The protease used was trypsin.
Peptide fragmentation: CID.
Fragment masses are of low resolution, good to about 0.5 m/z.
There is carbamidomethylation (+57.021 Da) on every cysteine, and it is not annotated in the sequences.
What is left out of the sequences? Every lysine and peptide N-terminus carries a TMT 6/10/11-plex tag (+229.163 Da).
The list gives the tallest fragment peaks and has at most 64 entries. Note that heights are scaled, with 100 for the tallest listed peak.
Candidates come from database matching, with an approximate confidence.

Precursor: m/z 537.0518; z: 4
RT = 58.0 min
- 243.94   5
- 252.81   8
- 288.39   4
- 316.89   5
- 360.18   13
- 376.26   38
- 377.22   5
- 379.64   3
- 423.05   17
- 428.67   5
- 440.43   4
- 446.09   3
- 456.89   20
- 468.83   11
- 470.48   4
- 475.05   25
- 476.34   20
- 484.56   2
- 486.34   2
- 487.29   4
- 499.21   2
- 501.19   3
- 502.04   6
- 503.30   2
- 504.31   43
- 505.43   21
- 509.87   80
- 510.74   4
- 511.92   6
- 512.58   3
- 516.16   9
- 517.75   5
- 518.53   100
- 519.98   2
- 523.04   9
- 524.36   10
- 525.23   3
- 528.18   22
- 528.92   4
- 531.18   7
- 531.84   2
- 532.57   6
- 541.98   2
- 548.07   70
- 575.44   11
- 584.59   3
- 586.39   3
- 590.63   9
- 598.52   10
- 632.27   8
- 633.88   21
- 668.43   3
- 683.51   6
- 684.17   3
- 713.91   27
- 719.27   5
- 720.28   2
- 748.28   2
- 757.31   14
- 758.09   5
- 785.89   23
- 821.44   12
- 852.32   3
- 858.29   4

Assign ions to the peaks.
- 376.26: y(1)
- 504.31: y(2)
- 575.44: y(3)
- 632.27: y(4)
- 719.27: y(5)
- 360.18: y(5)++
- 456.89: b(7)++
- 598.52: b(10)++
- 633.88: b(11)++
- 713.91: b(12)++
- 757.31: b(13)++
- 785.89: b(14)++
- 821.44: b(15)++
- 524.36: b(3)-H2O or y(8)-H2O++
- 377.22: y(1) isotope
- 720.28: y(5) isotope

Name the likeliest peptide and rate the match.
RVGLSAVPADACSGAQK
Confidence in the match: 0.99

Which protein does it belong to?
N-acylneuraminate cytidylyltransferase (Cmas, Q99KK2), residues 381 to 397.

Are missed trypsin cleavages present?
1; cleavage was missed after R1.

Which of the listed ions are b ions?
b7, b10, b11, b12, b13, b14 and b15.